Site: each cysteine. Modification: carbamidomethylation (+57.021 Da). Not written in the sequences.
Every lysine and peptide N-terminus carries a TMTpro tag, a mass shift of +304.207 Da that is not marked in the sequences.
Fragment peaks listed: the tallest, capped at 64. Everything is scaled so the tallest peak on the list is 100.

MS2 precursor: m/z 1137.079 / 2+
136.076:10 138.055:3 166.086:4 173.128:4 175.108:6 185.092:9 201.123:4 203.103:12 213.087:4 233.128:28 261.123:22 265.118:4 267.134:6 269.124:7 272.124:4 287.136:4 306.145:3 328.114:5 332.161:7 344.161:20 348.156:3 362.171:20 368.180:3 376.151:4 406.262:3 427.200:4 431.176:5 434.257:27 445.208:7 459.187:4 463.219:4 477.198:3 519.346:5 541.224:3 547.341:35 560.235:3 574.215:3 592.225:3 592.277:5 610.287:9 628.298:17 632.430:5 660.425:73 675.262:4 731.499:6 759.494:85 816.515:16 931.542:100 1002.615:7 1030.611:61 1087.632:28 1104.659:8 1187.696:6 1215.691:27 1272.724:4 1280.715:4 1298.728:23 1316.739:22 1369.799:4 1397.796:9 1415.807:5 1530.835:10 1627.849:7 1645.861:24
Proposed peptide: EILVGDVGQTVDDPYTTF
Posterior probability: 99%
Molecular formula: C96[13C]7H158N20[15N]2O35
Intensity explained: 92%
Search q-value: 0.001
Precursor neutral mass: 2272.143 Da
Cleavage: one end was not made by the enzyme
Residues the ladder does not order: P14-Y15
What each peak is: imm(Y) at 136.076 | y_1 at 166.086 | internal TV-CO at 173.128 | internal TT-CO at 175.108 | internal DP-CO at 185.092 | internal TV at 201.123 | internal TT at 203.103 | internal DP at 213.087 | internal PY-CO at 233.128 | internal PY at 261.123 | internal YT at 265.118 | y_2 at 267.134 | internal GQT-H2O at 269.124 | internal VGD at 272.124 | internal GQT at 287.136 | internal DDP at 328.114 | internal PYT-H2O at 344.161 | internal PYT at 362.171 | y_3 at 368.180 | internal DPY at 376.151 | a_1 at 406.262 | internal TVDD at 431.176 | b_1 at 434.257 | internal PYTT at 463.219 | internal DPYT at 477.198 | a_2 at 519.346 | b_2 at 547.341 | y_5-H2O at 610.287 | y_5 at 628.298 | a_3 at 632.430 | b_3 at 660.425 | a_4 at 731.499 | b_4 at 759.494 | b_5 at 816.515 | b_6 at 931.542 | a_7 at 1002.615 | b_7 at 1030.611 | b_8 at 1087.632 | a_9 at 1187.696 | b_9 at 1215.691 | b_10-H2O at 1298.728 | b_10 at 1316.739 | b_11-H2O at 1397.796 | b_11 at 1415.807 | b_12 at 1530.835 | b_13-H2O at 1627.849 | b_13 at 1645.861

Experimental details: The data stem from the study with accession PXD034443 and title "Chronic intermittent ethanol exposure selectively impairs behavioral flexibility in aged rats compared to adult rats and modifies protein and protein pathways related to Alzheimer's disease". Species sampled: Rattus norvegicus. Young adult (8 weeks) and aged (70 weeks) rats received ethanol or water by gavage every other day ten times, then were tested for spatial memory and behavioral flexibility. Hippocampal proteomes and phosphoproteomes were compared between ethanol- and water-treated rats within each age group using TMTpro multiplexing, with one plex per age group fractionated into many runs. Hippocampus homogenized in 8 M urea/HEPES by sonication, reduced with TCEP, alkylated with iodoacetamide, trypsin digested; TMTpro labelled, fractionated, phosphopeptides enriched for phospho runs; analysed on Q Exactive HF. Sample details: material: hippocampus; time: young adult (8 weeks old at start); tmt mix: ethanol gavage and water gavage rats; fraction: 14. Protein cleavage by trypsin. Instrument: Q Exactive HF.